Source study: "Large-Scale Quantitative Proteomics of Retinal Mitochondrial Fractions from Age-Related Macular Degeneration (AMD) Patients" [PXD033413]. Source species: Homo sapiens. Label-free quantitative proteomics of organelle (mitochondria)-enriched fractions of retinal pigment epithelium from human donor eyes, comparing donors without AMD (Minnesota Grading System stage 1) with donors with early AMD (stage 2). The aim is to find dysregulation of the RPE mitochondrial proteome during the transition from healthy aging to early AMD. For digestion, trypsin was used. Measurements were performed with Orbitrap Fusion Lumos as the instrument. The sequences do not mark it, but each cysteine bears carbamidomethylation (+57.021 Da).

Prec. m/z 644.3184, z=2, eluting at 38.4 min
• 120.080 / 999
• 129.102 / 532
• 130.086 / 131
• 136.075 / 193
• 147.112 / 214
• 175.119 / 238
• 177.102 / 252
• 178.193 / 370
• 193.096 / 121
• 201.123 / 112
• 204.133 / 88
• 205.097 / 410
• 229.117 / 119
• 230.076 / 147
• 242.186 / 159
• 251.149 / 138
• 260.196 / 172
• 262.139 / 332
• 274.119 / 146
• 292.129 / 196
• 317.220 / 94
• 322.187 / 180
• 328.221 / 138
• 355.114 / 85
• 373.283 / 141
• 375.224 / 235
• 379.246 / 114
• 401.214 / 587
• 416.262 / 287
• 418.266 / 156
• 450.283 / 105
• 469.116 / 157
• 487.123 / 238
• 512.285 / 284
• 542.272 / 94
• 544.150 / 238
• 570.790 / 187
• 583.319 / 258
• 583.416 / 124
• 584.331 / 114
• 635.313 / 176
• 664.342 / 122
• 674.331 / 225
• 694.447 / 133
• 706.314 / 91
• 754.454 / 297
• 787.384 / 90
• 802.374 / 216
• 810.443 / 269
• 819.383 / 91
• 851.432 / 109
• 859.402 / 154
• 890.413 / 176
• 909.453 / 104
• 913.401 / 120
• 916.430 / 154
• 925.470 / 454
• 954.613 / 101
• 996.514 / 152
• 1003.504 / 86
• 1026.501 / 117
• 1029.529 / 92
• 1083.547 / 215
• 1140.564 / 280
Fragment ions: 262.139: y(2), 375.224: y(3), 512.285: y(4), 583.319: y(5), 810.443: y(7), 925.470: y(8), 996.514: y(9), 1083.547: y(10), 542.272: y(10)++, 1140.564: y(11), 570.790: y(11)++, 205.097: b(2), 292.129: b(3), 913.401: b(9), 1026.501: b(10), 274.119: b(3)-H2O, 177.102: a(2), 635.313: parent-H2O++, 230.076: int. DN, 242.186: int. LK, 251.149: int. HL, 322.187: int. IAH, 379.246: int. HLK, 450.283: int. AHLK, 120.080: Imm-F
Potential peptides:
  FGSADNIAHLKD, 99%
PTMs: none
Molecular formula: C56H86N16O19
Bonds covered: 9 of 11
Species: Homo sapiens
Precursor neutral mass: 1286.622 Da
Stretches of unproven order: N6-I7, K11-D12